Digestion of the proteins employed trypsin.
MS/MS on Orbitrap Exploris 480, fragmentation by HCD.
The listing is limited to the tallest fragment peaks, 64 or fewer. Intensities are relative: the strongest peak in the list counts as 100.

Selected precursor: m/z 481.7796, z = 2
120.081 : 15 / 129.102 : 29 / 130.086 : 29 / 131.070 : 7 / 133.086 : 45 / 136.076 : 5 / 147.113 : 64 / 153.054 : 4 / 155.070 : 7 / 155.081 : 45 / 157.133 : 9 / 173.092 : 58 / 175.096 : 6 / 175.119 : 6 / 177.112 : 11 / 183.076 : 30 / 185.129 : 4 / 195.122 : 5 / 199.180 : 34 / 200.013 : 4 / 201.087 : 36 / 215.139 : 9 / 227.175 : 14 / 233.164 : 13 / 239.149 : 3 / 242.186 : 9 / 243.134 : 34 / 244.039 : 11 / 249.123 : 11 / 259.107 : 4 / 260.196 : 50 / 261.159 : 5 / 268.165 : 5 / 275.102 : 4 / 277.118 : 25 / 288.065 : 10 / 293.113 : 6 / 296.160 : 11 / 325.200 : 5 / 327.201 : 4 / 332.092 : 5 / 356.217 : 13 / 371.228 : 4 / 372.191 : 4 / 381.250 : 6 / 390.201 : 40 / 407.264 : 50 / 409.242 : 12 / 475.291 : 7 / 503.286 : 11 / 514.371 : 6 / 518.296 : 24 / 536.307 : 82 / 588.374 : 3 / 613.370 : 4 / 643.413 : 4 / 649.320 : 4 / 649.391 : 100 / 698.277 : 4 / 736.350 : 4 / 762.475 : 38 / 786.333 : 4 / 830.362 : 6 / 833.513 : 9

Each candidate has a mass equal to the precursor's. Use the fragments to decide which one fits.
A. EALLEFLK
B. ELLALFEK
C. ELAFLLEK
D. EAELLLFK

A, namely EALLEFLK. Matching the b and y ions to the spectrum gives 9 for A, 5 for B, 5 for C and 5 for D.

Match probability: 99%
Fragment assignments: 120.081: F immonium, 129.102: y1-18, 130.086: y1-17, 147.113: y1, 157.133: internal-AL-28, 173.092: a2, 183.076: b2-18, 185.129: internal-AL, 199.180: internal-LL-28, 201.087: b2, 215.139: internal-LE-28, 227.175: internal-LL, 233.164: internal-FL-28, 242.186: y2-18, 243.134: internal-LE, 249.123: internal-EF-28, 259.107: internal-EF-18, 260.196: y2, 261.159: internal-FL, 277.118: internal-EF, 296.160: b3-18, 325.200: y5(2+), 356.217: internal-LLE, 372.191: internal-LEF-18, 390.201: internal-LEF, 407.264: y3, 409.242: b4-18, 503.286: internal-LLEF, 518.296: y4-18, 536.307: y4, 649.391: y5, 762.475: y6, 833.513: y7